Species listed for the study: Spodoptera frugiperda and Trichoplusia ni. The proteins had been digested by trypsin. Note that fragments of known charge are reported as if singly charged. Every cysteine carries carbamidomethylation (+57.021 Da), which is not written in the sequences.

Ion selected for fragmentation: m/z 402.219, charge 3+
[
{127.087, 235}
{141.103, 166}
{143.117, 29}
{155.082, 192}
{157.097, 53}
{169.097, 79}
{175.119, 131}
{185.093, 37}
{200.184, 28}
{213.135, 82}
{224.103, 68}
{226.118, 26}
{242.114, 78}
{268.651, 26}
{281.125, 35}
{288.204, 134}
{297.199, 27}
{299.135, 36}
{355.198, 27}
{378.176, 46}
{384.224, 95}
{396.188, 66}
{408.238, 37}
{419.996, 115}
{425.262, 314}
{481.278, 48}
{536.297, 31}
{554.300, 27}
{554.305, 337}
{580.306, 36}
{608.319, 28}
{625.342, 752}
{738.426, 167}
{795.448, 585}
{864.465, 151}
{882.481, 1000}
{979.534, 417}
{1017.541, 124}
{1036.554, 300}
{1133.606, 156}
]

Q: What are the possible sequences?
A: APGPSGLAEHLR
Certainty: confident

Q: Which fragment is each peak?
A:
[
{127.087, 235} int. PG-28
{141.103, 166} a2
{143.117, 29} ?
{155.082, 192} int. PG
{157.097, 53} int. PS-28
{169.097, 79} b2
{175.119, 131} y1
{185.093, 37} int. PS
{200.184, 28} ?
{213.135, 82} y3^2
{224.103, 68} int. GPS-18
{226.118, 26} b3
{242.114, 78} int. GPS
{268.651, 26} y4-18^2
{281.125, 35} ?
{288.204, 134} y2
{297.199, 27} ?
{299.135, 36} int. GPSG
{355.198, 27} int. PSGL
{378.176, 46} ?
{384.224, 95} ?
{396.188, 66} int. PGPSG
{408.238, 37} y3-17
{419.996, 115} ?
{425.262, 314} y3
{481.278, 48} ?
{536.297, 31} y4-18
{554.300, 27} ?
{554.305, 337} y4
{580.306, 36} b7
{608.319, 28} y5-17
{625.342, 752} y5
{738.426, 167} y6
{795.448, 585} y7
{864.465, 151} y8-18
{882.481, 1000} y8
{979.534, 417} y9
{1017.541, 124} ?
{1036.554, 300} y10
{1133.606, 156} y11
]

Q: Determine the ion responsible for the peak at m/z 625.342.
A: Peak m/z 625.342 -> y5: the last 5 residues (AEHLR), charge 1+.

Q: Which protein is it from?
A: Coatomer subunit alpha (LOC113495443, A0A7E5VNQ1, Trichoplusia ni), residues 173 to 184.

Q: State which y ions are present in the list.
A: y1, y2, y3, y4, y5, y6, y7, y8, y9, y10 and y11.